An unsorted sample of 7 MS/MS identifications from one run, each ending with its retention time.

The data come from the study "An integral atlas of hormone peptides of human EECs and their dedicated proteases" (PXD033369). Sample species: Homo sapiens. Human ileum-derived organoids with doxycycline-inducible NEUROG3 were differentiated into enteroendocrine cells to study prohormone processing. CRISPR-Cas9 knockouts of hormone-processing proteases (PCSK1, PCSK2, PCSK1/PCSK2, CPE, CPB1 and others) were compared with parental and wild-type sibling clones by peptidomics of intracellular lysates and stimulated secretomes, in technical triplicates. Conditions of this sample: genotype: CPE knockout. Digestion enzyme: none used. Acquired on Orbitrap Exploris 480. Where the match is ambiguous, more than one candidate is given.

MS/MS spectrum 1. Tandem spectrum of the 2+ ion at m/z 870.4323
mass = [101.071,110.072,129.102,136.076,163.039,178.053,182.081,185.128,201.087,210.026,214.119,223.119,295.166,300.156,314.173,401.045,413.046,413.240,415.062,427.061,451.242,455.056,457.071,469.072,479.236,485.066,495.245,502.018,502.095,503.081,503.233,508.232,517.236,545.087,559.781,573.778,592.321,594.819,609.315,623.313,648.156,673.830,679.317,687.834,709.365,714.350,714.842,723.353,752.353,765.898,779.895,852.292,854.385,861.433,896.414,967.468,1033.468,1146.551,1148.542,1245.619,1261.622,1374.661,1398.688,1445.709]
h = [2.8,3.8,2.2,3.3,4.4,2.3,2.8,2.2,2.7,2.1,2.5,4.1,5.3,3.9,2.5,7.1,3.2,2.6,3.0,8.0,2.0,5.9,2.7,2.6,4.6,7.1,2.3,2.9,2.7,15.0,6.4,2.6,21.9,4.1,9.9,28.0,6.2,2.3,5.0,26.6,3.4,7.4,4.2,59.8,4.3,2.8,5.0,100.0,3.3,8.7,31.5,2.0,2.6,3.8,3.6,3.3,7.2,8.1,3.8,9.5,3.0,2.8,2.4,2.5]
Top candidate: VNQHLC[+57.0215]GSHLVEALY
How sure: 99%
Labelled peaks: 182.081 y1, 295.166 y2, 495.245 y4, 1148.542 y10, 1261.622 y11, 1398.688 y12, 214.119 b2, 479.236 b4, 592.321 b5, 752.353 b6, 896.414 b8, 1033.468 b9, 517.236 b9^2, 1146.551 b10, 573.778 b10^2, 1245.619 b11, 623.313 b11^2, 1374.661 b12, 687.834 b12^2, 1445.709 b13, 723.353 b13^2, 779.895 b14^2, 508.232 b9-18^2, 679.317 b12-17^2, 714.350 b13-18^2, 714.842 b13-17^2, 451.242 a4, 861.433 prec-18^2, 185.128 int AL, 201.087 int EA, 300.156 int VEA, 314.173 int EAL, 413.240 int LVEA, 101.071 imm(Q), 110.072 imm(H), 136.076 imm(Y)
tR = 56.2 min

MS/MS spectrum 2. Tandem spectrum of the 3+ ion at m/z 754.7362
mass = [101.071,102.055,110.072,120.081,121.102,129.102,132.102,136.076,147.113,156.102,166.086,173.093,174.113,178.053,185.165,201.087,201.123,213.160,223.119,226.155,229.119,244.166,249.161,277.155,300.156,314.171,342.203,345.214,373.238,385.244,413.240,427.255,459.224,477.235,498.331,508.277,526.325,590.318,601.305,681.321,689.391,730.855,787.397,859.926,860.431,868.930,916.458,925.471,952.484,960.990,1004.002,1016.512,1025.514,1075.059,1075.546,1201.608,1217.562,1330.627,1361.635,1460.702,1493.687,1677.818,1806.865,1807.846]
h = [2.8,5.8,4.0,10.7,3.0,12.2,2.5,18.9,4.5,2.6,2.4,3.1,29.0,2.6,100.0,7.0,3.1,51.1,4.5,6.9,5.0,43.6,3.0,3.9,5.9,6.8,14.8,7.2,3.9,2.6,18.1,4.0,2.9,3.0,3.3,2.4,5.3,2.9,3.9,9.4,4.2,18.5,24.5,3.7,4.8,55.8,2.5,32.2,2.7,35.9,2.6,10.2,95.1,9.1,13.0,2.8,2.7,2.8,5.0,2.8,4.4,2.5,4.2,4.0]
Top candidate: LVEALYLVC[+57.0215]GERGFFYTPK
How sure: 90%
Labelled peaks: 147.113 y1, 244.166 y2, 345.214 y3, 508.277 y4, 1201.608 y10, 601.305 y10^2, 1361.635 y11, 681.321 y11^2, 1460.702 y12, 730.855 y12^2, 787.397 y13^2, 868.930 y14^2, 925.471 y15^2, 960.990 y16^2, 1025.514 y17^2, 213.160 b2, 342.203 b3, 413.240 b4, 526.325 b5, 689.391 b6, 129.102 y1-18, 226.155 y2-18, 859.926 y14-18^2, 916.458 y15-18^2, 952.484 y16-17^2, 1016.512 y17-18^2, 185.165 a2, 385.244 a4, 498.331 a5, 173.093 int EA-28, 201.087 int EA, 201.123 int VE-28, 229.119 int VE, 249.161 int LY-28, 277.155 int LY, 300.156 int VEA, 314.171 int EAL, 477.235 int EALY, 102.055 imm(E), 120.081 imm(F), 136.076 imm(Y), 860.431 y14-18^2+i
tR = 89.4 min

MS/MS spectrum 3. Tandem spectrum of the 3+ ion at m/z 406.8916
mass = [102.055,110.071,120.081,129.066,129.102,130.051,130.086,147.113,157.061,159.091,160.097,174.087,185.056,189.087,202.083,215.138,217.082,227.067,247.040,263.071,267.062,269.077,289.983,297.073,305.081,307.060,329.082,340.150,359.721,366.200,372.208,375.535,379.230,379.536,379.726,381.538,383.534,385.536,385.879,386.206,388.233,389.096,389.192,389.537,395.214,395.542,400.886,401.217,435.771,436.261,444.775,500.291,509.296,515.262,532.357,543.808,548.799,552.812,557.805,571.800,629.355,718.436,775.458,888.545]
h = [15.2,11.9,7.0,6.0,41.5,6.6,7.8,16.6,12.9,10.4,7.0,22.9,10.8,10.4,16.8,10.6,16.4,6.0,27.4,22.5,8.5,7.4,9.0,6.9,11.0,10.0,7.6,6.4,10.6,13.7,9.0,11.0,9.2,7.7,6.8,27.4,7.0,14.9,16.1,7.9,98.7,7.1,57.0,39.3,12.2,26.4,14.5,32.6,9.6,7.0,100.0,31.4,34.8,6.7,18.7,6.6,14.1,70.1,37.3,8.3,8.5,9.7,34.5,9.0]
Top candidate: NSELGWTRKK
How sure: 99%
Labelled peaks: 147.113 y1, 532.357 y4, 718.436 y5, 359.721 y5^2, 775.458 y6, 388.233 y6^2, 888.545 y7, 444.775 y7^2, 509.296 y8^2, 552.812 y9^2, 202.083 b2, 129.102 y1-18, 130.086 y1-17, 379.230 y6-18^2, 435.771 y7-18^2, 436.261 y7-17^2, 500.291 y8-18^2, 543.808 y9-18^2, 185.056 b2-17, 174.087 a2, 400.886 prec-18^3, 401.217 prec-17^3, 189.087 int SE-28, 217.082 int SE, 102.055 imm(E), 159.091 imm(W)
tR = 17.6 min

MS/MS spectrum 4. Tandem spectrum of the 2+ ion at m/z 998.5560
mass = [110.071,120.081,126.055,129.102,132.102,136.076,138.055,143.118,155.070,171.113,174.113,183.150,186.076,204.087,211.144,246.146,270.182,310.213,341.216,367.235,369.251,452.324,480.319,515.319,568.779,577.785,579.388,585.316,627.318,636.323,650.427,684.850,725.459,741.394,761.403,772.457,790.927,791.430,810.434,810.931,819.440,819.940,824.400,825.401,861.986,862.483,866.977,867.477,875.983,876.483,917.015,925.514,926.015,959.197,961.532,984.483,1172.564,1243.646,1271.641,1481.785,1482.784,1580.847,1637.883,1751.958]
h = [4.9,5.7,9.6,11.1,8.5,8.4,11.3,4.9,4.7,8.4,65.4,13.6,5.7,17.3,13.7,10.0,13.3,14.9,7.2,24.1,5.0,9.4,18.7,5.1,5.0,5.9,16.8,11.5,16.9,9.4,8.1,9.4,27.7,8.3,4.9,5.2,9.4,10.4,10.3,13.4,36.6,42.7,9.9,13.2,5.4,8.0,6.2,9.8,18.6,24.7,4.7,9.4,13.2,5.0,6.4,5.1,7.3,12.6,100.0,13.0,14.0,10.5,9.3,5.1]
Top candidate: LRWEPSSQSTVPIVGIVAG
How sure: 90%
Labelled peaks: 246.146 y3, 515.319 y6, 725.459 y8, 585.316 b4, 984.483 b8, 1172.564 b10, 1271.641 b11, 636.323 b11^2, 684.850 b12^2, 1481.785 b13, 741.394 b13^2, 1580.847 b14, 790.927 b14^2, 1637.883 b15, 819.440 b15^2, 875.983 b16^2, 925.514 b17^2, 577.785 b10-18^2, 627.318 b11-18^2, 810.434 b15-18^2, 810.931 b15-17^2, 866.977 b16-18^2, 1243.646 a11, 143.118 int GI-28, 171.113 int GI, 183.150 int PI-28, 211.144 int PI, 270.182 int IVG, 310.213 int VPI, 367.235 int PIVG, 369.251 int VGIV, 480.319 int PIVGI, 579.388 int PIVGIV, 791.430 b14^2+i, 819.940 b15^2+i, 867.477 b16-18^2+i, 876.483 b16^2+i, 926.015 b17^2+i, 1482.784 b13+i
tR = 86.0 min

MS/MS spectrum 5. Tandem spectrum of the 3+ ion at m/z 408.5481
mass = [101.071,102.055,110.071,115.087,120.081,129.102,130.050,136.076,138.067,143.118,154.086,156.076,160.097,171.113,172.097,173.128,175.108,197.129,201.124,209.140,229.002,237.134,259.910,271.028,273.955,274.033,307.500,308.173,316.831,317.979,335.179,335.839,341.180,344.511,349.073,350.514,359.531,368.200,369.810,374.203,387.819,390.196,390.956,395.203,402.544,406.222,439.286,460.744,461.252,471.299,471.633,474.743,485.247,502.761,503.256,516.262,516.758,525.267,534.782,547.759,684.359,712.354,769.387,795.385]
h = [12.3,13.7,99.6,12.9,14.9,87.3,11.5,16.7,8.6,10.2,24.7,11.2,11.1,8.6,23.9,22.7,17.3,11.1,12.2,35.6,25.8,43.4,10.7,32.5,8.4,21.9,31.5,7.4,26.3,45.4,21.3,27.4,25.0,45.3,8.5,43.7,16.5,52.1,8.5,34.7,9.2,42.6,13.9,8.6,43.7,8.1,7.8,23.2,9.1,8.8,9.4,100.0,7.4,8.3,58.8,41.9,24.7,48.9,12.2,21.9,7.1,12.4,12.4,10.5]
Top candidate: HVASPRYHTVG
How sure: 99%
Labelled peaks: 175.108 y2, 237.134 b2, 308.173 b3, 395.203 b4, 474.743 b8^2, 525.267 b9^2, 485.247 y9-18^2, 534.782 y10-18^2, 516.262 b9-18^2, 516.758 b9-17^2, 209.140 a2, 402.544 prec-18^3, 110.071 imm(H), 136.076 imm(Y)
tR = 13.6 min

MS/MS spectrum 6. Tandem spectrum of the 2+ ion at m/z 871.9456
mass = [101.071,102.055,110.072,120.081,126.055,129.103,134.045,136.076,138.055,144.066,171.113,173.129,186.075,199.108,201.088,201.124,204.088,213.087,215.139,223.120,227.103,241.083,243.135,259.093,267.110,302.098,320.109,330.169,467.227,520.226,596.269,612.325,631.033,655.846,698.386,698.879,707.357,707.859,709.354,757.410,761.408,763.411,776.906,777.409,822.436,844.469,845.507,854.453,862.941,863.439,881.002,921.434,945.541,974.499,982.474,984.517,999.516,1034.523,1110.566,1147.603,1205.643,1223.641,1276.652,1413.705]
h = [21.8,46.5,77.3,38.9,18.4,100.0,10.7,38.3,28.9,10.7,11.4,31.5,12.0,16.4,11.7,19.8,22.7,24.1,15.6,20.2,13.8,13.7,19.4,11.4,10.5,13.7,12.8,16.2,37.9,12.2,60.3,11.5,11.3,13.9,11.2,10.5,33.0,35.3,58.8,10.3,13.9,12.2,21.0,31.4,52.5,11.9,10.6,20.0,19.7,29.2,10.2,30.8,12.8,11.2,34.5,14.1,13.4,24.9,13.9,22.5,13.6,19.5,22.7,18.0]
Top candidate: [+42.0106]-STVHEILC[+57.0215]KLSLEGD
How sure: 90%
Labelled peaks: 134.045 y1, 320.109 y3, 520.226 y5, 761.408 y7, 921.434 y8, 1034.523 y9, 1147.603 y10, 1276.652 y11, 1413.705 y12, 707.357 y12^2, 330.169 b3, 467.227 b4, 596.269 b5, 709.354 b6, 822.436 b7, 982.474 b8, 1110.566 b9, 1223.641 b10, 612.325 b10^2, 655.846 b11^2, 776.906 b13^2, 302.098 y3-18, 213.087 b2-18, 1205.643 b10-18, 102.055 a1, 862.941 prec-18^2, 173.129 int TV-28, 201.124 int TV, 215.139 int EI-28, 243.135 int EI, 267.110 int HE, 110.072 imm(H), 707.859 y12^2+i, 777.409 b13^2+i, 863.439 prec-18^2+i
tR = 93.1 min

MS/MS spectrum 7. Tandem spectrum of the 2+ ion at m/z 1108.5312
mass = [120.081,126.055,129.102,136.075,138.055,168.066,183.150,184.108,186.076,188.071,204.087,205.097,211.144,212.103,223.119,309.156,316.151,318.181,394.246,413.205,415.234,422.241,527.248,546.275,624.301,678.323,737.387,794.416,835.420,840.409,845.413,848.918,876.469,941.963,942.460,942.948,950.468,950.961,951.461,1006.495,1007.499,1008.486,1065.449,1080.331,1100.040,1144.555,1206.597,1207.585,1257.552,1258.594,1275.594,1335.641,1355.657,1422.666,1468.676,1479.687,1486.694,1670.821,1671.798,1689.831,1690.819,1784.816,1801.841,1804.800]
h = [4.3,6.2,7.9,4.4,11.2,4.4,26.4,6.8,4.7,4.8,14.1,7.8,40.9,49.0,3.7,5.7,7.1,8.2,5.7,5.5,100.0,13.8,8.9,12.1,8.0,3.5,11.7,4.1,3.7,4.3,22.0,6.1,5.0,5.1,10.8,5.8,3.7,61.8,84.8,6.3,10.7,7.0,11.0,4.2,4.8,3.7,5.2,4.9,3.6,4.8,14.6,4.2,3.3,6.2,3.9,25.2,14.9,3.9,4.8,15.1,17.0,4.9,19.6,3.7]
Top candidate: SDIPNPIGSENSEKTTMPLW
How sure: 99%
Labelled peaks: 205.097 y1, 318.181 y2, 415.234 y3, 546.275 y4, 876.469 y7, 1206.597 y10, 1335.641 y11, 1422.666 y12, 1479.687 y13, 1689.831 y15, 845.413 y15^2, 950.961 y17^2, 1007.499 y18^2, 316.151 b3, 413.205 b4, 527.248 b5, 624.301 b6, 737.387 b7, 794.416 b8, 1468.676 b14, 1801.841 b17, 1006.495 b19^2, 1671.798 y15-18, 941.963 y17-18^2, 942.460 y17-17^2, 1784.816 b17-17, 183.150 int IP-28, 184.108 int PN-28, 211.144 int IP, 212.103 int PN, 309.156 int PNP, 422.241 int IPNP, 951.461 y17^2+i
tR = 82.4 min